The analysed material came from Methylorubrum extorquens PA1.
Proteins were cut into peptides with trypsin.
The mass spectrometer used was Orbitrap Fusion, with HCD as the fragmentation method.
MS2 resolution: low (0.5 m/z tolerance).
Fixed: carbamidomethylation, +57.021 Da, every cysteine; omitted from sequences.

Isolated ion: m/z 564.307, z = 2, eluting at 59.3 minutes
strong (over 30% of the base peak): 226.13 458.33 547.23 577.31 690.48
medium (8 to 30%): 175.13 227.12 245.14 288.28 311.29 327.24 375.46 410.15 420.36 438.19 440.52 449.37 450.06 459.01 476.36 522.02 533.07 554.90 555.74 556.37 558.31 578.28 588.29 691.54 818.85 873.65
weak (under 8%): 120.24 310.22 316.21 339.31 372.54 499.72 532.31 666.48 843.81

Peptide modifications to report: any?
Yes, list cyclisation to pyroglutamate on the N-terminus.

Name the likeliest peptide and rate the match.
(-17.03)-QTPQITTSLR 99%

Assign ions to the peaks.
y1	175.13
y2	288.28
y3	375.46
y4	476.36
y5	577.31
y6	690.48
y8++	458.33
b3	310.22
b4	438.19
b4-H2O	420.36
a4 or y7++	410.15
y5 iso1	578.28
y6 iso1	691.54

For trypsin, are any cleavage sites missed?
No.

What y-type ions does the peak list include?
y1, y2, y3, y4, y5, y6 and y8.